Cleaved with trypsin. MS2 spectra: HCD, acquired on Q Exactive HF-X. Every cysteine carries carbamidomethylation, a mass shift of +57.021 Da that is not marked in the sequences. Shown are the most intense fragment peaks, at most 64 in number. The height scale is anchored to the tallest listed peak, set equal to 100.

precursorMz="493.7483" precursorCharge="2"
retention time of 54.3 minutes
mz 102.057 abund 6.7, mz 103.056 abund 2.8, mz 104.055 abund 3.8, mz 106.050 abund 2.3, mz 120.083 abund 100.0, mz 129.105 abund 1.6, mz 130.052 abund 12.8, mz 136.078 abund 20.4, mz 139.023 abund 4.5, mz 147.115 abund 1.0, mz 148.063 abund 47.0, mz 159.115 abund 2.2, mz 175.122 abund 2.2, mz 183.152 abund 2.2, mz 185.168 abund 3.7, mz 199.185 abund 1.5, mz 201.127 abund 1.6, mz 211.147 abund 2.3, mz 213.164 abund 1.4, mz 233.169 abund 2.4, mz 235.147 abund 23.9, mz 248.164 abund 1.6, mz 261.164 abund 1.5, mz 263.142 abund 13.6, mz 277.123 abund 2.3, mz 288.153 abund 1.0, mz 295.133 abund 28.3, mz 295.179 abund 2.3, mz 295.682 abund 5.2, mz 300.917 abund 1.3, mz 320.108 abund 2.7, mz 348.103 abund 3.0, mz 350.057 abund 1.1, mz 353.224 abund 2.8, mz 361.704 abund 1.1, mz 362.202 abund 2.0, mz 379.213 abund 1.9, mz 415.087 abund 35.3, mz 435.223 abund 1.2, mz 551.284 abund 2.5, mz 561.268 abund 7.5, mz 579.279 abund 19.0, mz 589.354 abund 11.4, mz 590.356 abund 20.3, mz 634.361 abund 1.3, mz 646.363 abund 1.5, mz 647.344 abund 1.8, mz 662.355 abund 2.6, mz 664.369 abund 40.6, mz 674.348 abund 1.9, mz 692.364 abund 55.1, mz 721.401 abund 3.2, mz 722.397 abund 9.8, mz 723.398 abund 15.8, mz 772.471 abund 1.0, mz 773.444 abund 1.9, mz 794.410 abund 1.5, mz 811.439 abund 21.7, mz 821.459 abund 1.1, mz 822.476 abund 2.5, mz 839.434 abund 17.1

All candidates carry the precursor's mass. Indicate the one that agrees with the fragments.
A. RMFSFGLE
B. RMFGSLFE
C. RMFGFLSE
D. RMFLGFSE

RMFGSLFE, labeled B. Matches (b and y ions) = 4 for A, 7 for B, 4 for C and 4 for D.

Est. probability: 98%
Interpreted peaks: imm. F at 120.083; b6 at 692.364; y1 at 148.063; a6 at 664.369; y2 at 295.133; a7 at 811.439; b5 at 579.279; b7 at 839.434; y1-H2O at 130.052; b5-H2O at 561.268; imm. E at 102.057; imm. M at 104.055; a5 at 551.284; internal LF-CO at 233.169; y2-H2O at 277.123; b6-H2O at 674.348; internal SL at 201.127; internal LF at 261.164; b3 at 435.223; b2 at 288.153